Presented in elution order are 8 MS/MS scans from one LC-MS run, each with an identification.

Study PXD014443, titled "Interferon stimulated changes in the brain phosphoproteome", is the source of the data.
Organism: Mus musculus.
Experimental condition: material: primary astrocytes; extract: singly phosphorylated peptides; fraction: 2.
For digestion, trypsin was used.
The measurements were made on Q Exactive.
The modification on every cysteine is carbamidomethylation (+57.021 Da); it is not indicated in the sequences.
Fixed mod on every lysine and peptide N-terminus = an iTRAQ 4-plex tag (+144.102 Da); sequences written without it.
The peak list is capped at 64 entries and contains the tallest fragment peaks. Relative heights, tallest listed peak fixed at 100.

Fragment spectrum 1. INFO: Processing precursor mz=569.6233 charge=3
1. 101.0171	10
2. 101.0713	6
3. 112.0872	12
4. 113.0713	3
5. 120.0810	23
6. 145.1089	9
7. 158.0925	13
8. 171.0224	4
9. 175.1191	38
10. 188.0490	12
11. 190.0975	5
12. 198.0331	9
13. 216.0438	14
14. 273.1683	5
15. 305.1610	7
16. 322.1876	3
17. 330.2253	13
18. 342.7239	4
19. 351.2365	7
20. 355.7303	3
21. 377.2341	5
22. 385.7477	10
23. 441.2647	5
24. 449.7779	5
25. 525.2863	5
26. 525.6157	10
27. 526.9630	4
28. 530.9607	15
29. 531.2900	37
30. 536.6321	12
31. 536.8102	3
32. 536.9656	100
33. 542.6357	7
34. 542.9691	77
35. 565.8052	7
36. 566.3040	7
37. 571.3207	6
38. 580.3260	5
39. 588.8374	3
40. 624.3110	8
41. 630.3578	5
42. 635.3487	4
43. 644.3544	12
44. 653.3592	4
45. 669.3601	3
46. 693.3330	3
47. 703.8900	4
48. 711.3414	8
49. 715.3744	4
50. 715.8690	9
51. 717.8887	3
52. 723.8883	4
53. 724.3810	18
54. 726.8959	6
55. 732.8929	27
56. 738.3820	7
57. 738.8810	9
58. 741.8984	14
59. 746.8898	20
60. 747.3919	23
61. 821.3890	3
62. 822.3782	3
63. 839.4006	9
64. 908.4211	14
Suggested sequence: QKRS[Phospho]QSSSQFR - 99%
PTMs: phosphorylation on S4 | Calculated monoisotopic mass: 1705.8505 Da | Mass error: -1.4 ppm | Backbone bonds with an ion: 7 of 10 | Protein: Serine/threonine-protein phosphatase 2A 56 kDa regulatory subunit epsilon isoform (Ppp2r5e, Q61151)
Fragment annotation:
1. 101.0171	10 "unassigned"
2. 101.0713	6 "imm Q"
3. 112.0872	12 "imm R-NH3"
4. 113.0713	3 "unassigned"
5. 120.0810	23 "imm F"
6. 145.1089	9 "tag ion"
7. 158.0925	13 "y1-NH3"
8. 171.0224	4 "unassigned"
9. 175.1191	38 "y1"
10. 188.0490	12 "unassigned"
11. 190.0975	5 "unassigned"
12. 198.0331	9 "unassigned"
13. 216.0438	14 "unassigned"
14. 273.1683	5 "b1"
15. 305.1610	7 "y2-NH3"
16. 322.1876	3 "y2"
17. 330.2253	13 "unassigned"
18. 342.7239	4 "b3-NH3++"
19. 351.2365	7 "b3++"
20. 355.7303	3 "unassigned"
21. 377.2341	5 "unassigned"
22. 385.7477	10 "b4-H3PO4++"
23. 441.2647	5 "unassigned"
24. 449.7779	5 "b5-H3PO4++"
25. 525.2863	5 "unassigned"
26. 525.6157	10 "unassigned"
27. 526.9630	4 "unassigned"
28. 530.9607	15 "unassigned"
29. 531.2900	37 "unassigned"
30. 536.6321	12 "unassigned"
31. 536.8102	3 "b7-H3PO4++"
32. 536.9656	100 "parent-H3PO4+++"
33. 542.6357	7 "unassigned"
34. 542.9691	77 "unassigned"
35. 565.8052	7 "unassigned"
36. 566.3040	7 "unassigned"
37. 571.3207	6 "unassigned"
38. 580.3260	5 "b8-H3PO4++"
39. 588.8374	3 "unassigned"
40. 624.3110	8 "y5"
41. 630.3578	5 "unassigned"
42. 635.3487	4 "unassigned"
43. 644.3544	12 "b9-H3PO4++"
44. 653.3592	4 "unassigned"
45. 669.3601	3 "unassigned"
46. 693.3330	3 "unassigned"
47. 703.8900	4 "unassigned"
48. 711.3414	8 "y6"
49. 715.3744	4 "unassigned"
50. 715.8690	9 "unassigned"
51. 717.8887	3 "b10-H3PO4++"
52. 723.8883	4 "unassigned"
53. 724.3810	18 "unassigned"
54. 726.8959	6 "unassigned"
55. 732.8929	27 "unassigned"
56. 738.3820	7 "unassigned"
57. 738.8810	9 "unassigned"
58. 741.8984	14 "unassigned"
59. 746.8898	20 "unassigned"
60. 747.3919	23 "unassigned"
61. 821.3890	3 "y7-H2O"
62. 822.3782	3 "y7-NH3"
63. 839.4006	9 "y7"
64. 908.4211	14 "y8-H3PO4"

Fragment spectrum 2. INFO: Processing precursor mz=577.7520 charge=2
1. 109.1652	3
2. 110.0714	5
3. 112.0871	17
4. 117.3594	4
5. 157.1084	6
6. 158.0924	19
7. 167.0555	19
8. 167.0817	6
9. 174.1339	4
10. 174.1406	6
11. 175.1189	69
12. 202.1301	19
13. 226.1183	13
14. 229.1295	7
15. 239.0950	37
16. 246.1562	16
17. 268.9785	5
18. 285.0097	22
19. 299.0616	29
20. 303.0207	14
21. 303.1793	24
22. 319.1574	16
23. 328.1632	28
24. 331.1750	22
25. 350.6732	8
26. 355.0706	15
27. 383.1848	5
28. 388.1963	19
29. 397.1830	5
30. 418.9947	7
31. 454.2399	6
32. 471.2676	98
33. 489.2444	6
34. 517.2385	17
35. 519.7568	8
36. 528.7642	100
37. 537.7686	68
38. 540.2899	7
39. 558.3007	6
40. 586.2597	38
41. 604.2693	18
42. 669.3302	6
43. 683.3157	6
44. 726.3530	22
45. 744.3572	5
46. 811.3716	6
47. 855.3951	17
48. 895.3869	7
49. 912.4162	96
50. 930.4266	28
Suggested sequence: GEGES[Phospho]PQAR - 99%
PTMs: phosphorylation on S5 | Calculated monoisotopic mass: 1153.4887 Da | Mass error: +0.7 ppm | Backbone bonds with an ion: 7 of 8 | Protein: Vinculin (Vcl, Q64727)
Fragment annotation:
1. 109.1652	3 "unassigned"
2. 110.0714	5 "unassigned"
3. 112.0871	17 "imm R-NH3"
4. 117.3594	4 "unassigned"
5. 157.1084	6 "y1-H2O"
6. 158.0924	19 "y1-NH3"
7. 167.0555	19 "unassigned"
8. 167.0817	6 "unassigned"
9. 174.1339	4 "a1"
10. 174.1406	6 "unassigned"
11. 175.1189	69 "y1"
12. 202.1301	19 "b1"
13. 226.1183	13 "internal-PQ"
14. 229.1295	7 "y2-NH3"
15. 239.0950	37 "unassigned"
16. 246.1562	16 "y2"
17. 268.9785	5 "unassigned"
18. 285.0097	22 "unassigned"
19. 299.0616	29 "unassigned"
20. 303.0207	14 "unassigned"
21. 303.1793	24 "a2"
22. 319.1574	16 "unassigned"
23. 328.1632	28 "unassigned"
24. 331.1750	22 "b2"
25. 350.6732	8 "unassigned"
26. 355.0706	15 "unassigned"
27. 383.1848	5 "unassigned"
28. 388.1963	19 "b3"
29. 397.1830	5 "unassigned"
30. 418.9947	7 "unassigned"
31. 454.2399	6 "y4-NH3"
32. 471.2676	98 "y4"
33. 489.2444	6 "a4"
34. 517.2385	17 "b4"
35. 519.7568	8 "unassigned"
36. 528.7642	100 "parent-H3PO4++"
37. 537.7686	68 "unassigned"
38. 540.2899	7 "y5-H3PO4"
39. 558.3007	6 "unassigned"
40. 586.2597	38 "b5-H3PO4"
41. 604.2693	18 "unassigned"
42. 669.3302	6 "y6-H3PO4"
43. 683.3157	6 "b6-H3PO4"
44. 726.3530	22 "y7-H3PO4"
45. 744.3572	5 "unassigned"
46. 811.3716	6 "b7-H3PO4"
47. 855.3951	17 "y8-H3PO4"
48. 895.3869	7 "unassigned"
49. 912.4162	96 "unassigned"
50. 930.4266	28 "unassigned"

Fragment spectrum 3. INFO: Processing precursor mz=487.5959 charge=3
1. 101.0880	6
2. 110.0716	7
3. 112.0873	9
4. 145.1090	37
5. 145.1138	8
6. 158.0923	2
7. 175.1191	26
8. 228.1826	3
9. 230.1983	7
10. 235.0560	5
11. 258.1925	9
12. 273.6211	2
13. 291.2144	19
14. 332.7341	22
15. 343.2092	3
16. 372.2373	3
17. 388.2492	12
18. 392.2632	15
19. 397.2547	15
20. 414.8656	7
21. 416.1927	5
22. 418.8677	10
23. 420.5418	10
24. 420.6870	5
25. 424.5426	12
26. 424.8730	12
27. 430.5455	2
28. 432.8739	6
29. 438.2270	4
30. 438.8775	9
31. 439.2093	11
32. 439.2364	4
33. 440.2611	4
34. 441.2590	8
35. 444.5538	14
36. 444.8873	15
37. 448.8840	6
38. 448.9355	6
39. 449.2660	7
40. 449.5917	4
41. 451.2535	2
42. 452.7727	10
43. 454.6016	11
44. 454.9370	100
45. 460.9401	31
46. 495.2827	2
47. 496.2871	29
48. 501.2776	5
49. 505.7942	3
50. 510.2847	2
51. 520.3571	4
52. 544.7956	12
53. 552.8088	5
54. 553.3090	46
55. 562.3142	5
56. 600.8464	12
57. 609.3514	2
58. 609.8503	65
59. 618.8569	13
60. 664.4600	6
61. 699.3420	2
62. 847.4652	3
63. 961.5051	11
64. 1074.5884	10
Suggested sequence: LNS[Phospho]EEKTK - 99%
PTMs: phosphorylation on S3 | Calculated monoisotopic mass: 1459.7649 Da | Mass error: +0.7 ppm | Backbone bonds with an ion: 6 of 7 | Protein: Vacuole membrane protein 1 (Vmp1, Q99KU0)
Fragment annotation:
1. 101.0880	6 "unassigned"
2. 110.0716	7 "unassigned"
3. 112.0873	9 "unassigned"
4. 145.1090	37 "tag ion"
5. 145.1138	8 "unassigned"
6. 158.0923	2 "unassigned"
7. 175.1191	26 "unassigned"
8. 228.1826	3 "unassigned"
9. 230.1983	7 "a1"
10. 235.0560	5 "unassigned"
11. 258.1925	9 "b1"
12. 273.6211	2 "unassigned"
13. 291.2144	19 "y1"
14. 332.7341	22 "y3++"
15. 343.2092	3 "unassigned"
16. 372.2373	3 "b2"
17. 388.2492	12 "y4-H2O++"
18. 392.2632	15 "y2"
19. 397.2547	15 "y4++"
20. 414.8656	7 "unassigned"
21. 416.1927	5 "unassigned"
22. 418.8677	10 "unassigned"
23. 420.5418	10 "unassigned"
24. 420.6870	5 "unassigned"
25. 424.5426	12 "unassigned"
26. 424.8730	12 "unassigned"
27. 430.5455	2 "unassigned"
28. 432.8739	6 "unassigned"
29. 438.2270	4 "unassigned"
30. 438.8775	9 "unassigned"
31. 439.2093	11 "unassigned"
32. 439.2364	4 "unassigned"
33. 440.2611	4 "unassigned"
34. 441.2590	8 "b3-H3PO4"
35. 444.5538	14 "unassigned"
36. 444.8873	15 "unassigned"
37. 448.8840	6 "unassigned"
38. 448.9355	6 "unassigned"
39. 449.2660	7 "unassigned"
40. 449.5917	4 "unassigned"
41. 451.2535	2 "unassigned"
42. 452.7727	10 "y5-H2O++"
43. 454.6016	11 "unassigned"
44. 454.9370	100 "parent-H3PO4+++"
45. 460.9401	31 "unassigned"
46. 495.2827	2 "unassigned"
47. 496.2871	29 "y6-H3PO4++"
48. 501.2776	5 "unassigned"
49. 505.7942	3 "unassigned"
50. 510.2847	2 "unassigned"
51. 520.3571	4 "unassigned"
52. 544.7956	12 "unassigned"
53. 552.8088	5 "unassigned"
54. 553.3090	46 "y7-H3PO4++"
55. 562.3142	5 "unassigned"
56. 600.8464	12 "unassigned"
57. 609.3514	2 "unassigned"
58. 609.8503	65 "unassigned"
59. 618.8569	13 "unassigned"
60. 664.4600	6 "y3"
61. 699.3420	2 "b5-H3PO4"
62. 847.4652	3 "unassigned"
63. 961.5051	11 "unassigned"
64. 1074.5884	10 "unassigned"

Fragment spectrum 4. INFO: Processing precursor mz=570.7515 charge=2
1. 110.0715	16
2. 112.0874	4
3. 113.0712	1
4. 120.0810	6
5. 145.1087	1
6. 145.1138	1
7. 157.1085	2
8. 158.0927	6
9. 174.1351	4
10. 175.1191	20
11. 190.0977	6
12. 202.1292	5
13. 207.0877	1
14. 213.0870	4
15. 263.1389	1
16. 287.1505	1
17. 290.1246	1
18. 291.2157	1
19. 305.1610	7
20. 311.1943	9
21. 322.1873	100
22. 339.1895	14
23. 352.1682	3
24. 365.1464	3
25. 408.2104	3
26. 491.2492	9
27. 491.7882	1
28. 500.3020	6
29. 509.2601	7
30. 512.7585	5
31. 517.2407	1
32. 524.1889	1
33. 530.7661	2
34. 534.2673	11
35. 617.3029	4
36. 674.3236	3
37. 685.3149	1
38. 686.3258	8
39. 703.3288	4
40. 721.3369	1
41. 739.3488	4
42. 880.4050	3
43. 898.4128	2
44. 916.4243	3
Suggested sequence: GHST[Phospho]PDFR - 95%
PTMs: phosphorylation on T4 | Calculated monoisotopic mass: 1139.4883 Da | Mass error: +0.2 ppm | Backbone bonds with an ion: 5 of 7 | Protein: Junctional cadherin 5-associated protein (Jcad, Q5DTX6)
Fragment annotation:
1. 110.0715	16 "imm H"
2. 112.0874	4 "imm R-NH3"
3. 113.0712	1 "unassigned"
4. 120.0810	6 "imm F"
5. 145.1087	1 "tag ion"
6. 145.1138	1 "unassigned"
7. 157.1085	2 "y1-H2O"
8. 158.0927	6 "y1-NH3"
9. 174.1351	4 "a1"
10. 175.1191	20 "y1"
11. 190.0977	6 "unassigned"
12. 202.1292	5 "b1"
13. 207.0877	1 "unassigned"
14. 213.0870	4 "internal-PD"
15. 263.1389	1 "unassigned"
16. 287.1505	1 "unassigned"
17. 290.1246	1 "unassigned"
18. 291.2157	1 "unassigned"
19. 305.1610	7 "y2-NH3"
20. 311.1943	9 "a2"
21. 322.1873	100 "y2"
22. 339.1895	14 "b2"
23. 352.1682	3 "unassigned"
24. 365.1464	3 "unassigned"
25. 408.2104	3 "b3-H2O"
26. 491.2492	9 "unassigned"
27. 491.7882	1 "unassigned"
28. 500.3020	6 "unassigned"
29. 509.2601	7 "b4-H3PO4"
30. 512.7585	5 "unassigned"
31. 517.2407	1 "y4-NH3"
32. 524.1889	1 "unassigned"
33. 530.7661	2 "unassigned"
34. 534.2673	11 "y4"
35. 617.3029	4 "y5-H3PO4"
36. 674.3236	3 "unassigned"
37. 685.3149	1 "unassigned"
38. 686.3258	8 "unassigned"
39. 703.3288	4 "unassigned"
40. 721.3369	1 "b6-H3PO4"
41. 739.3488	4 "unassigned"
42. 880.4050	3 "unassigned"
43. 898.4128	2 "unassigned"
44. 916.4243	3 "unassigned"

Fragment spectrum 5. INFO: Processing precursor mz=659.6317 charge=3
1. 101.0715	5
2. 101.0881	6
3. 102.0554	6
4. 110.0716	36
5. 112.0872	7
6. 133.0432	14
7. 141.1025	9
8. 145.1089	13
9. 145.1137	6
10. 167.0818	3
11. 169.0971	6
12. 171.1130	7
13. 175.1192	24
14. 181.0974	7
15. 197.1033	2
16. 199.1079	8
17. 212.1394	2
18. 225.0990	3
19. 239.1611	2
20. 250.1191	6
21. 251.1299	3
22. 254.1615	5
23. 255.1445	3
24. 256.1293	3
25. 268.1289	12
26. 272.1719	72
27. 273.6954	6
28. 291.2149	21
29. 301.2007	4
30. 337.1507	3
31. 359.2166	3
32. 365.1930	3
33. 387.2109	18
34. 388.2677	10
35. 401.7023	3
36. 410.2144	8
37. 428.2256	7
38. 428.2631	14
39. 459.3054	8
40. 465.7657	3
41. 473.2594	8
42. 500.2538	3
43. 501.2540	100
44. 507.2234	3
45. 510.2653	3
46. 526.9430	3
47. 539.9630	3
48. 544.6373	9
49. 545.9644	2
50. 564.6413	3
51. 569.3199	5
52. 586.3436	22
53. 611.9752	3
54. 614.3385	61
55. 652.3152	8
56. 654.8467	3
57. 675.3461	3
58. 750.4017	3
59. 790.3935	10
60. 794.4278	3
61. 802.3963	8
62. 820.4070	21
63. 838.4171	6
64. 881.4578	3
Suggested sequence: GGQNLPTSCPASHSS[Phospho]PR - 90%
PTMs: phosphorylation on S15 | Calculated monoisotopic mass: 1975.8693 Da | Mass error: +2.0 ppm | Backbone bonds with an ion: 5 of 16 | Protein: Centrosomal protein of 41 kDa (Cep41, Q99NF3)
Fragment annotation:
1. 101.0715	5 "imm Q"
2. 101.0881	6 "unassigned"
3. 102.0554	6 "unassigned"
4. 110.0716	36 "imm H"
5. 112.0872	7 "imm R-NH3"
6. 133.0432	14 "imm C(cam)"
7. 141.1025	9 "internal-PA-CO"
8. 145.1089	13 "tag ion"
9. 145.1137	6 "unassigned"
10. 167.0818	3 "unassigned"
11. 169.0971	6 "internal-PA"
12. 171.1130	7 "internal-PT-CO"
13. 175.1192	24 "y1"
14. 181.0974	7 "internal-PT-H2O"
15. 197.1033	2 "internal-SH-CO"
16. 199.1079	8 "internal-PT"
17. 212.1394	2 "unassigned"
18. 225.0990	3 "internal-SH"
19. 239.1611	2 "unassigned"
20. 250.1191	6 "unassigned"
21. 251.1299	3 "unassigned"
22. 254.1615	5 "y2-H2O"
23. 255.1445	3 "y2-NH3"
24. 256.1293	3 "internal-PAS"
25. 268.1289	12 "unassigned"
26. 272.1719	72 "y2"
27. 273.6954	6 "unassigned"
28. 291.2149	21 "unassigned"
29. 301.2007	4 "unassigned"
30. 337.1507	3 "unassigned"
31. 359.2166	3 "a3"
32. 365.1930	3 "unassigned"
33. 387.2109	18 "b3"
34. 388.2677	10 "unassigned"
35. 401.7023	3 "unassigned"
36. 410.2144	8 "unassigned"
37. 428.2256	7 "y4-H3PO4"
38. 428.2631	14 "unassigned"
39. 459.3054	8 "unassigned"
40. 465.7657	3 "unassigned"
41. 473.2594	8 "a4"
42. 500.2538	3 "unassigned"
43. 501.2540	100 "b4"
44. 507.2234	3 "unassigned"
45. 510.2653	3 "unassigned"
46. 526.9430	3 "unassigned"
47. 539.9630	3 "unassigned"
48. 544.6373	9 "unassigned"
49. 545.9644	2 "unassigned"
50. 564.6413	3 "unassigned"
51. 569.3199	5 "unassigned"
52. 586.3436	22 "a5"
53. 611.9752	3 "unassigned"
54. 614.3385	61 "b5"
55. 652.3152	8 "y6-H3PO4"
56. 654.8467	3 "unassigned"
57. 675.3461	3 "unassigned"
58. 750.4017	3 "unassigned"
59. 790.3935	10 "unassigned"
60. 794.4278	3 "b7-H2O"
61. 802.3963	8 "unassigned"
62. 820.4070	21 "y8-H3PO4"
63. 838.4171	6 "unassigned"
64. 881.4578	3 "b8-H2O"

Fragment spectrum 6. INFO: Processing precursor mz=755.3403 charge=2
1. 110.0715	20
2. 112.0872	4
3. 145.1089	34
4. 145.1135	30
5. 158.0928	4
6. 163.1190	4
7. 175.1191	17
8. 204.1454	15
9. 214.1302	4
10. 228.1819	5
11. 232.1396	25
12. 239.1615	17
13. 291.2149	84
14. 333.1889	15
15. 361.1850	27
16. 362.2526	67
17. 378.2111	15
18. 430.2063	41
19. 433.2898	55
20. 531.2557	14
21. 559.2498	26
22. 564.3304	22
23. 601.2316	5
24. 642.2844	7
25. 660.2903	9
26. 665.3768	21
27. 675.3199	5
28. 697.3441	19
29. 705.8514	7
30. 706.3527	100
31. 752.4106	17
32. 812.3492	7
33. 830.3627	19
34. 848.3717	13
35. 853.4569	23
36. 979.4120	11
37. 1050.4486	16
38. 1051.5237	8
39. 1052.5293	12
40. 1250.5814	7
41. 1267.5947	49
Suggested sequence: SES[Phospho]ETSTMAAK - 99%
PTMs: phosphorylation on S3 | Calculated monoisotopic mass: 1508.6673 Da | Mass error: -0.8 ppm | Backbone bonds with an ion: 9 of 10 | Protein: Protein ARK2N (Ark2n, Q8BH50)
Fragment annotation:
1. 110.0715	20 "unassigned"
2. 112.0872	4 "unassigned"
3. 145.1089	34 "tag ion"
4. 145.1135	30 "unassigned"
5. 158.0928	4 "unassigned"
6. 163.1190	4 "unassigned"
7. 175.1191	17 "unassigned"
8. 204.1454	15 "a1"
9. 214.1302	4 "unassigned"
10. 228.1819	5 "unassigned"
11. 232.1396	25 "b1"
12. 239.1615	17 "unassigned"
13. 291.2149	84 "y1"
14. 333.1889	15 "y5++"
15. 361.1850	27 "b2"
16. 362.2526	67 "y2"
17. 378.2111	15 "unassigned"
18. 430.2063	41 "b3-H3PO4"
19. 433.2898	55 "y3"
20. 531.2557	14 "unassigned"
21. 559.2498	26 "b4-H3PO4"
22. 564.3304	22 "y4"
23. 601.2316	5 "unassigned"
24. 642.2844	7 "unassigned"
25. 660.2903	9 "b5-H3PO4"
26. 665.3768	21 "y5"
27. 675.3199	5 "unassigned"
28. 697.3441	19 "unassigned"
29. 705.8514	7 "unassigned"
30. 706.3527	100 "parent-H3PO4++"
31. 752.4106	17 "y6"
32. 812.3492	7 "unassigned"
33. 830.3627	19 "unassigned"
34. 848.3717	13 "b7-H3PO4"
35. 853.4569	23 "y7"
36. 979.4120	11 "b8-H3PO4"
37. 1050.4486	16 "b9-H3PO4"
38. 1051.5237	8 "y9-H3PO4"
39. 1052.5293	12 "unassigned"
40. 1250.5814	7 "unassigned"
41. 1267.5947	49 "unassigned"

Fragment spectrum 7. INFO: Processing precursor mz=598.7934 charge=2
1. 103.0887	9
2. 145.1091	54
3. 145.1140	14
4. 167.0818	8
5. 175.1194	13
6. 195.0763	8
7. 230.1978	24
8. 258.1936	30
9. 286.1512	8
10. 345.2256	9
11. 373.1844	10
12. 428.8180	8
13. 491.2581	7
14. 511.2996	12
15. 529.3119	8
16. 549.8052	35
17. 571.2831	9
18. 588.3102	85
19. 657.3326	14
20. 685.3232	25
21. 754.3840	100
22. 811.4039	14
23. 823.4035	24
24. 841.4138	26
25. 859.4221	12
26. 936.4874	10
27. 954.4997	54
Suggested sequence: LSPS[Phospho]PTSQR - 99%
PTMs: phosphorylation on S4 | Calculated monoisotopic mass: 1195.5720 Da | Mass error: +0.2 ppm | Backbone bonds with an ion: 5 of 8 | Protein: Prelamin-A/C (Lmna, P48678)
Fragment annotation:
1. 103.0887	9 "unassigned"
2. 145.1091	54 "tag ion"
3. 145.1140	14 "unassigned"
4. 167.0818	8 "unassigned"
5. 175.1194	13 "y1"
6. 195.0763	8 "unassigned"
7. 230.1978	24 "a1"
8. 258.1936	30 "b1"
9. 286.1512	8 "y2-NH3"
10. 345.2256	9 "b2"
11. 373.1844	10 "y3-NH3"
12. 428.8180	8 "unassigned"
13. 491.2581	7 "y4"
14. 511.2996	12 "b4-H3PO4"
15. 529.3119	8 "unassigned"
16. 549.8052	35 "parent-H3PO4++"
17. 571.2831	9 "y5-NH3"
18. 588.3102	85 "y5"
19. 657.3326	14 "y6-H3PO4"
20. 685.3232	25 "unassigned"
21. 754.3840	100 "y7-H3PO4"
22. 811.4039	14 "unassigned"
23. 823.4035	24 "unassigned"
24. 841.4138	26 "y8-H3PO4"
25. 859.4221	12 "unassigned"
26. 936.4874	10 "unassigned"
27. 954.4997	54 "unassigned"

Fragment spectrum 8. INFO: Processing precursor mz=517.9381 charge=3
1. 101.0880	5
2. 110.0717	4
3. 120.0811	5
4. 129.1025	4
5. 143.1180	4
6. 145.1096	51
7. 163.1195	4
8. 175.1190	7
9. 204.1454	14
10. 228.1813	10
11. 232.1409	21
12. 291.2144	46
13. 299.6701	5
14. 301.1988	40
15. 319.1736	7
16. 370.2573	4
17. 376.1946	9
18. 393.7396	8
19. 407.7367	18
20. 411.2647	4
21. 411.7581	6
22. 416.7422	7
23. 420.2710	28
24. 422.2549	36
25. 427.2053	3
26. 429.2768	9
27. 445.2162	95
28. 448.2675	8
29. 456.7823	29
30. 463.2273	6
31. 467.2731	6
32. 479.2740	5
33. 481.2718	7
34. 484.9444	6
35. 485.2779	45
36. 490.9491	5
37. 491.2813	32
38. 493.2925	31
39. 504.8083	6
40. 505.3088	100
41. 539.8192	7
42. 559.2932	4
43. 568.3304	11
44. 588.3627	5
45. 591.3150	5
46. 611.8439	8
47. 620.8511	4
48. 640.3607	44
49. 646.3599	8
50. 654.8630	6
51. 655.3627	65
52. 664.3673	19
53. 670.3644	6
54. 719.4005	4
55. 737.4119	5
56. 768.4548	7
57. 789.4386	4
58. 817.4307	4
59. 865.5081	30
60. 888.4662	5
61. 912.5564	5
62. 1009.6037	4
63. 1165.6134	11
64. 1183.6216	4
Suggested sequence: SSGS[Phospho]PKFAMK - 99%
PTMs: phosphorylation on S4 | Calculated monoisotopic mass: 1550.7893 Da | Mass error: +2.0 ppm | Backbone bonds with an ion: 9 of 9 | Protein: Metastasis-associated protein MTA1 (Mta1, Q8K4B0)
Fragment annotation:
1. 101.0880	5 "unassigned"
2. 110.0717	4 "unassigned"
3. 120.0811	5 "imm F"
4. 129.1025	4 "unassigned"
5. 143.1180	4 "unassigned"
6. 145.1096	51 "tag ion"
7. 163.1195	4 "unassigned"
8. 175.1190	7 "unassigned"
9. 204.1454	14 "a1"
10. 228.1813	10 "unassigned"
11. 232.1409	21 "b1"
12. 291.2144	46 "y1"
13. 299.6701	5 "unassigned"
14. 301.1988	40 "unassigned"
15. 319.1736	7 "b2"
16. 370.2573	4 "internal-PK"
17. 376.1946	9 "b3"
18. 393.7396	8 "unassigned"
19. 407.7367	18 "b6-H3PO4++"
20. 411.2647	4 "unassigned"
21. 411.7581	6 "unassigned"
22. 416.7422	7 "unassigned"
23. 420.2710	28 "internal-KF"
24. 422.2549	36 "y2"
25. 427.2053	3 "unassigned"
26. 429.2768	9 "unassigned"
27. 445.2162	95 "b4-H3PO4"
28. 448.2675	8 "y5-NH3++"
29. 456.7823	29 "y5++"
30. 463.2273	6 "unassigned"
31. 467.2731	6 "unassigned"
32. 479.2740	5 "unassigned"
33. 481.2718	7 "b7-H3PO4++"
34. 484.9444	6 "unassigned"
35. 485.2779	45 "parent-H3PO4+++"
36. 490.9491	5 "unassigned"
37. 491.2813	32 "unassigned"
38. 493.2925	31 "y3"
39. 504.8083	6 "unassigned"
40. 505.3088	100 "y6++"
41. 539.8192	7 "y7-H3PO4++"
42. 559.2932	4 "unassigned"
43. 568.3304	11 "y8-H3PO4++"
44. 588.3627	5 "internal-PKFA"
45. 591.3150	5 "unassigned"
46. 611.8439	8 "y9-H3PO4++"
47. 620.8511	4 "unassigned"
48. 640.3607	44 "y4"
49. 646.3599	8 "unassigned"
50. 654.8630	6 "unassigned"
51. 655.3627	65 "unassigned"
52. 664.3673	19 "unassigned"
53. 670.3644	6 "unassigned"
54. 719.4005	4 "internal-PKFAM"
55. 737.4119	5 "unassigned"
56. 768.4548	7 "unassigned"
57. 789.4386	4 "unassigned"
58. 817.4307	4 "unassigned"
59. 865.5081	30 "unassigned"
60. 888.4662	5 "unassigned"
61. 912.5564	5 "y5"
62. 1009.6037	4 "y6"
63. 1165.6134	11 "unassigned"
64. 1183.6216	4 "unassigned"